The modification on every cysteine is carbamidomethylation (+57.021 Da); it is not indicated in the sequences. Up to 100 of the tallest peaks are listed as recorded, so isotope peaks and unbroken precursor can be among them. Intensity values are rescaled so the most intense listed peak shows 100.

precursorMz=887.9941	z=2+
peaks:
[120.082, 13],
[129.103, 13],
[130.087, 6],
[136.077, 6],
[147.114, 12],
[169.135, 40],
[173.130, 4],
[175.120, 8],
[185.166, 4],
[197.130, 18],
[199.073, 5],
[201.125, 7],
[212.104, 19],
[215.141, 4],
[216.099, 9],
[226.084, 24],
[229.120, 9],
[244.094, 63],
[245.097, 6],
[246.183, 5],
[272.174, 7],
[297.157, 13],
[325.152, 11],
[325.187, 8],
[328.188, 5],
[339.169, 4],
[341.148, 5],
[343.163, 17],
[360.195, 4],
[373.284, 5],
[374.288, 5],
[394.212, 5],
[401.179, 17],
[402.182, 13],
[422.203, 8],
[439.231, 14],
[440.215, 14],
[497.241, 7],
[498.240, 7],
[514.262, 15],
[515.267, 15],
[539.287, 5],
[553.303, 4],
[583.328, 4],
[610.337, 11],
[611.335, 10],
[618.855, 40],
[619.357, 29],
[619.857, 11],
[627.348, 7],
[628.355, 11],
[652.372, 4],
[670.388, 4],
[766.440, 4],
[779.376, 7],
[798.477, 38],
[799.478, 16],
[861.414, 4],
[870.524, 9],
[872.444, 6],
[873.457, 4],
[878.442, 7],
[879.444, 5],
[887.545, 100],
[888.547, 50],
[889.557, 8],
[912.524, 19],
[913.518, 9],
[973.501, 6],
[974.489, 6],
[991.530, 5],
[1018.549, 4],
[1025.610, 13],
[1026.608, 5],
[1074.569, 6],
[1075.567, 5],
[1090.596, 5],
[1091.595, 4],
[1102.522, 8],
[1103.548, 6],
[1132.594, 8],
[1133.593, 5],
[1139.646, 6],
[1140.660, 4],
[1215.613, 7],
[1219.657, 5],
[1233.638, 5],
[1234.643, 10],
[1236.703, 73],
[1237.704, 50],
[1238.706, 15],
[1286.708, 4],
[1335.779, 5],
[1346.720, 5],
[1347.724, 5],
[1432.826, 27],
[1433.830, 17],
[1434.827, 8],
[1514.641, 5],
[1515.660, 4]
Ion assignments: 147.114 [y1 +K]; 246.183 [y2 +V]; 798.477 [y7]; 912.524 [y8 +N]; 1025.610 [y9 +L]; 1139.646 [y10 +N]; 1236.703 [y11 +P]; 618.855 [y11 2+]; 1335.779 [y12 +V]; 1432.826 [y13 +P]; 766.440 [y14 2+ +V]; 244.094 [b2 +EN]; 343.163 [b3 +V]; 440.215 [b4 +P]; 539.287 [b5 +V]; 1074.569 [b10]; 129.103 [y1-H2O]; 130.087 [y1-NH3]; 610.337 [y11-NH3 2+]; 226.084 [b2-H2O]; 325.152 [b3-H2O]; 422.203 [b4-H2O]; 216.099 [a2]; 169.135 [int VP-CO]; 197.130 [int VP]; 201.125 [int EV-CO]; 212.104 [int PN]; 229.120 [int EV]; 325.187 [int PNL]; 341.148 [int PNE]; 439.231 [int PNLN]; 553.303 [int PNEVL]; 652.372 [int PNEVLV]; 245.097 [b2 M+1]; 619.357 [y11 2+ M+1]; 619.857 [y11 2+ M+2]; 799.478 [y7 M+1]; 1026.608 [y9 M+1]; 1075.567 [b10 M+1]; 1237.704 [y11 M+1]; 1238.706 [y11 M+2]; 1433.830 [y13 M+1]; 1434.827 [y13 M+2]
Match: ENVPVPNLNPNEVLVK, probability 0.99
PTMs: none; Elemental formula: C79H131N21O25; Error: +6.3 ppm; Matched intensity: 58%; Bond coverage: 11 of 15; Precursor neutral mass: 1773.974 Da

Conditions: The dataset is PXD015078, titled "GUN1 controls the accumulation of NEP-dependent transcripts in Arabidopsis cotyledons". Biological source: Arabidopsis thaliana. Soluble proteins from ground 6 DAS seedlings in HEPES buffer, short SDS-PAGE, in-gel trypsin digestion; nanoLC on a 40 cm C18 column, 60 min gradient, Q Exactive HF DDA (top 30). Digested with trypsin.